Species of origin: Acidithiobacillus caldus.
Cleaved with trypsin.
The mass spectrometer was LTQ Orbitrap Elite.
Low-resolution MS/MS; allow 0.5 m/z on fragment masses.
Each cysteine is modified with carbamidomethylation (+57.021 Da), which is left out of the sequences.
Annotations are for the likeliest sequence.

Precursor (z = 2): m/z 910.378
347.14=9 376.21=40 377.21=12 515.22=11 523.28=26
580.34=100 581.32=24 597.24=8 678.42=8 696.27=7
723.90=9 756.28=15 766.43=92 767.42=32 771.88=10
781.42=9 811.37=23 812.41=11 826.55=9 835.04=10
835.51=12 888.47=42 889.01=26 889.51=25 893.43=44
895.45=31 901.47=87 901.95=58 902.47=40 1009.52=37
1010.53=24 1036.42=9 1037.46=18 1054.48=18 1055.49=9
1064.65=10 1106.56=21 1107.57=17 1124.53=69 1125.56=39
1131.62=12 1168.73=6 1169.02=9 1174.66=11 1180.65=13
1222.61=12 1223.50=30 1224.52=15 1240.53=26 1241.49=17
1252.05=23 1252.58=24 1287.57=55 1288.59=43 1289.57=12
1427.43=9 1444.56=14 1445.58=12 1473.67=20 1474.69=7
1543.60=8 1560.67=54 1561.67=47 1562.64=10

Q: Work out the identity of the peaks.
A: 347.14 [b3], 376.21 [y3], 377.21 [y3 isotope], 515.22 [b4-H2O], 523.28 [y4], 580.34 [y5], 581.32 [y5 isotope], 678.42 [b5-H2O], 696.27 [b5], 766.43 [y6], 767.42 [y6 isotope], 771.88 [y12-H2O(2+)], 811.37 [b6], 812.41 [b6 isotope], 895.45 [y7], 901.47 [parent-H2O(2+)], 1009.52 [y8], 1010.53 [y8 isotope], 1036.42 [b8-H2O], 1037.46 [b8-NH3], 1054.48 [b8], 1055.49 [b8 isotope], 1106.56 [y9-H2O], 1107.57 [y9-H2O isotope], 1124.53 [y9], 1125.56 [y9 isotope], 1222.61 [b9-H2O], 1223.50 [b9-NH3], 1224.52 [b9-NH3 isotope], 1240.53 [b9], 1241.49 [b9 isotope], 1287.57 [y10], 1288.59 [y10 isotope], 1444.56 [b11], 1445.58 [b11 isotope], 1473.67 [y11], 1474.69 [y11 isotope], 1543.60 [y12-NH3], 1560.67 [y12], 1561.67 [y12 isotope]

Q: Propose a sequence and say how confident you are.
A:
1. VCSWYDNEWGFSNR (99%)

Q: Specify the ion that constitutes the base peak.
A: The peak at m/z 580.34 belongs to y5, i.e. the last 5 residues (GFSNR), charge 1+.

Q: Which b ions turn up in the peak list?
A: b3, b5, b6, b8, b9 and b11.